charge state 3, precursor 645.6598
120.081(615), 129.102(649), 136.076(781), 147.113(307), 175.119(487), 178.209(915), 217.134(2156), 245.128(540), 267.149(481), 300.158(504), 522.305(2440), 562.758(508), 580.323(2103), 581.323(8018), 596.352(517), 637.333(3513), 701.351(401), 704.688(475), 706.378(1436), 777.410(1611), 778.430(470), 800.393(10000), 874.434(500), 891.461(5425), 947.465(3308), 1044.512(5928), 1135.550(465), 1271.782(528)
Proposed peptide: KFITTDANPFYDSFIR
Match confidence: 0.99
Other candidates: none in contention
Molecular formula: C91H131N21O26; Calculated monoisotopic mass: 1933.9574 Da; Backbone bonds with an ion: 8 of 15; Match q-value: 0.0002
Matched peaks:
- 120.081: imm F
- 136.076: imm Y
- 175.119: y1
- 217.134: int(PF-28)
- 245.128: int(PF)
- 522.305: y4
- 637.333: y5
- 706.378: b6
- 777.410: b7
- 800.393: y6
- 874.434: b8-17
- 891.461: b8
- 947.465: y7
- 1044.512: y8

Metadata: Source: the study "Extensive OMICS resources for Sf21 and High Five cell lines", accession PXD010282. The study covers Spodoptera frugiperda and Trichoplusia ni. The sample: strain: High Five; material: cells; extract: tryptic peptides, high pH reversed-phase prefractionated; method: MaxQuant Andromeda peak list, HCD FTMS. Digestion protease: trypsin. Processing: isotope clusters collapsed and converted to charge 1; other peaks left as measured.